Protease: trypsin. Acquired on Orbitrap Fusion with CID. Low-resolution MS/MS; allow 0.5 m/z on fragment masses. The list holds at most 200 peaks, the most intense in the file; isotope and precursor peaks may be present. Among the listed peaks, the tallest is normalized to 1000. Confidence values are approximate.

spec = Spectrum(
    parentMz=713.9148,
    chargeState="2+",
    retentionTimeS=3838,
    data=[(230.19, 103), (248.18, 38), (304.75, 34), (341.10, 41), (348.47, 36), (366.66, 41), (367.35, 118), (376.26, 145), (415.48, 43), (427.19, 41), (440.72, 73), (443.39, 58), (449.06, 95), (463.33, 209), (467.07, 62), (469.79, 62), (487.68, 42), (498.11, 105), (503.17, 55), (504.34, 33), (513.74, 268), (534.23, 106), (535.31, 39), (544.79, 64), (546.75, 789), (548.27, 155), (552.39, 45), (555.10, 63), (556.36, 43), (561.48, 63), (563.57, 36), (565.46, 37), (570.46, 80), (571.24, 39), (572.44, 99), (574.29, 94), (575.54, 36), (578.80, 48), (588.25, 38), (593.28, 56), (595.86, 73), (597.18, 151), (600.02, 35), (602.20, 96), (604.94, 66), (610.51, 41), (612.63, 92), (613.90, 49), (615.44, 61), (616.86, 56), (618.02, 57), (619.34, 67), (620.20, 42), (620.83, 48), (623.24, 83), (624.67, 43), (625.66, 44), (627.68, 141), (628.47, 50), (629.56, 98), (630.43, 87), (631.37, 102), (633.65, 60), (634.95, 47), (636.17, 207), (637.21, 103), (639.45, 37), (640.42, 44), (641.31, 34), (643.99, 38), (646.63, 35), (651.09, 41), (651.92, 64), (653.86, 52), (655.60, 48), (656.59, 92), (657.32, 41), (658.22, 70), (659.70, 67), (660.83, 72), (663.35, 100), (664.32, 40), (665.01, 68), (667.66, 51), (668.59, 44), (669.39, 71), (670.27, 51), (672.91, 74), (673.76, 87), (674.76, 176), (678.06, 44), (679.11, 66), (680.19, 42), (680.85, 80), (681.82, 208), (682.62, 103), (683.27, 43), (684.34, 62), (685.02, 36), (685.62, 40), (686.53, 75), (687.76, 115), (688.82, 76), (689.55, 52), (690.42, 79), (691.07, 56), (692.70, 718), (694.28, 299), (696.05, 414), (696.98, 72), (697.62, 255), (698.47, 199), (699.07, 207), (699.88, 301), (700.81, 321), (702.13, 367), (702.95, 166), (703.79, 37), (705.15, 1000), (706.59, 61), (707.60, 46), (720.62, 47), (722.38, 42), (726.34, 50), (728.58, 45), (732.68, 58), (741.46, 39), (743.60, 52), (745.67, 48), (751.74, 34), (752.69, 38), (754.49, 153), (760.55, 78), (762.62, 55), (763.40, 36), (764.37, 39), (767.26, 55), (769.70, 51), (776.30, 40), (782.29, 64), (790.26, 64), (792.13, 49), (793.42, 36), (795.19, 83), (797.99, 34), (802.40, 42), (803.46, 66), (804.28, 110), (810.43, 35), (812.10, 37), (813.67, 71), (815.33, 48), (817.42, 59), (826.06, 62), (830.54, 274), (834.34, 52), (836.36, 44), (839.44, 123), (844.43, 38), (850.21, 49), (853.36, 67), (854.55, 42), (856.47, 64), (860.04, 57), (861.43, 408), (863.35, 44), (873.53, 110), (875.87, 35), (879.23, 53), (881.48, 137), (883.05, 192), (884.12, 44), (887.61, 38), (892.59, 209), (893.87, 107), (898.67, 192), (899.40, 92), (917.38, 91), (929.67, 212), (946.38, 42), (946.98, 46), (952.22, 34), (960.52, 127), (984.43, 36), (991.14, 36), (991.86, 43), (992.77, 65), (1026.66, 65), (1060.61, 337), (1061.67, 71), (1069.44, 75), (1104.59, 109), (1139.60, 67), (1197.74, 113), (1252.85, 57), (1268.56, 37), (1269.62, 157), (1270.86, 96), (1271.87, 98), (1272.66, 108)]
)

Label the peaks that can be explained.
699.88 y5 | 830.54 y6 +M | 929.67 y7 +V | 1060.61 y8 +M | 367.35 b1 +[TMT6plex]-H | 597.18 b3 +MV | 856.47 b5 +MQ | 1026.66 b6 +K[Acetyl] | 1139.60 b7 +L | 839.44 b5-NH3 | 705.15 precursor-H2O++ | 1061.67 y8 iso1

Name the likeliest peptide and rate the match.
- [TMT6plex]-HMVMQK[Acetyl]LLR (prob. 99%)